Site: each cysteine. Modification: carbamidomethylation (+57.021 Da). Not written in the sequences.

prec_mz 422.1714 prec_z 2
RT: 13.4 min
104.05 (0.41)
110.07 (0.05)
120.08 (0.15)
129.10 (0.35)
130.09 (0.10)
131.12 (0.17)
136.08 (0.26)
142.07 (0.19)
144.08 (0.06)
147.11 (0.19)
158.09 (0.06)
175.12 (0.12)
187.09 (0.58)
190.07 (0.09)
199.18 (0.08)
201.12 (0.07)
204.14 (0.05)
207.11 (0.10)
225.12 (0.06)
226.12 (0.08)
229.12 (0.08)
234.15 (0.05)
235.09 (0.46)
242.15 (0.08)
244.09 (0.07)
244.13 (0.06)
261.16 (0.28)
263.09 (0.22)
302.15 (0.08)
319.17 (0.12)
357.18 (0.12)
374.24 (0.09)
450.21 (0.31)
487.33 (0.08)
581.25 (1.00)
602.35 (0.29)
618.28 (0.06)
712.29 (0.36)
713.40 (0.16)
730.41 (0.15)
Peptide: MMMMSGR (0.99)
Modified residues: none | Chemical formula: C31H58N10O9S4 | Error: +1.3 ppm | Bond coverage: 5 of 6 | Source protein: ADP/ATP translocase (PF3D7_1037300, Q8IJ34) | Species: Plasmodium falciparum | Order not fixed by the main ion series: S5-G6
Interpreted peaks:
104.05,Imm-M
158.09,y1-NH3
175.12,y1
235.09,a2
263.09,b2
302.15,y3-NH3
319.17,y3
450.21,y4
581.25,y5
712.29,y6

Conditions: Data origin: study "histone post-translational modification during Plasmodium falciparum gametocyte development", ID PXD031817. Derived from Plasmodium falciparum 3D7. Sample details: strain: 3D7; material: gametocytes; extract: acid-extracted histones, in-gel digest. Digested with trypsin. Note that the instrument was Q Exactive Plus.